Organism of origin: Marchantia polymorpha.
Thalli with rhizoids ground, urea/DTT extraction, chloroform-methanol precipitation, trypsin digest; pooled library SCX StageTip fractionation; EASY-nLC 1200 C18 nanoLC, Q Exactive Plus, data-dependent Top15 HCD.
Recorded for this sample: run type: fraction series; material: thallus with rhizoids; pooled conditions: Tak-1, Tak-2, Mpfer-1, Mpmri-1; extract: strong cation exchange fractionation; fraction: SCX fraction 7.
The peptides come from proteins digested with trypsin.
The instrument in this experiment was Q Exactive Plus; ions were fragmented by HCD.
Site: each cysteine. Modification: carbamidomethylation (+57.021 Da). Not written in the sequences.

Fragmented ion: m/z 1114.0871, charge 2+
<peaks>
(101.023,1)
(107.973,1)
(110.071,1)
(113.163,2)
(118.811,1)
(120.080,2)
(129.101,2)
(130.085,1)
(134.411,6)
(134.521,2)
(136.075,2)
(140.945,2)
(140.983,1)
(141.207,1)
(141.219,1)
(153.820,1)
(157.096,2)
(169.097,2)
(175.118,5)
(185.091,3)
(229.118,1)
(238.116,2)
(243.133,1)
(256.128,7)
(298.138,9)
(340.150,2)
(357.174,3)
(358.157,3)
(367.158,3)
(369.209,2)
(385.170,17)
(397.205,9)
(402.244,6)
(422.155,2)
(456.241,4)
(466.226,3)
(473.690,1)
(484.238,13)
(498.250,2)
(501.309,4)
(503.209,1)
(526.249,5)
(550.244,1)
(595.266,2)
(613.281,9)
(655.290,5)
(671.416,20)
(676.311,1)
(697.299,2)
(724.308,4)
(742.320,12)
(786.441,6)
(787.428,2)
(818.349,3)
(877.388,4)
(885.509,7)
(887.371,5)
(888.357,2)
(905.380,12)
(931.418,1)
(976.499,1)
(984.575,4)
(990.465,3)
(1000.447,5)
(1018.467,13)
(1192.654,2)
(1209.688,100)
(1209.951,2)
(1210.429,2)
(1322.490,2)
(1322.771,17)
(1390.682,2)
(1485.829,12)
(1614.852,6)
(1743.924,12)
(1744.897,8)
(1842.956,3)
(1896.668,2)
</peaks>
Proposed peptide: SPAEVEEYLPQVVDGIVGGIR (high, 99%)
Formula: C99H159N25O33 | Share of listed intensity explained: 83% | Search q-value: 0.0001 | Precursor neutral mass: 2226.160 Da | Order taken from the database: S1-P2, P10-Q11, G15-I16, G18-I20
Peak identities: y12 = 1209.688, y7 = 671.416, b4 = 385.170, y13 = 1322.771, b9 = 1018.467, b5 = 484.238, b8 = 905.380, b7 = 742.320, y16 = 1743.924, y14 = 1485.829, b6 = 613.281, internal-PAE = 298.138, internal-PAEV = 397.205, y9 = 885.509, b3 = 256.128, y4 = 402.244, y8 = 786.441, b9-H2O = 1000.447, b8-H2O = 887.371, internal-PAEVE = 526.249, internal-PAEVEE = 655.290, y1 = 175.118, b7-H2O = 724.308, y5 = 501.309, a8 = 877.388, y10 = 984.575, a5 = 456.241, b5-H2O = 466.226, b2 = 185.091, a9 = 990.465, b4-H2O = 367.158, a4 = 357.174, internal-EVE = 358.157, b6-H2O = 595.266, internal-PA = 169.097, internal-EEY = 422.155, a2 = 157.096, b3-H2O = 238.116, y12-NH3 = 1192.654, Imm-Y = 136.075, internal-EVE-H2O = 340.150, internal-EV = 229.118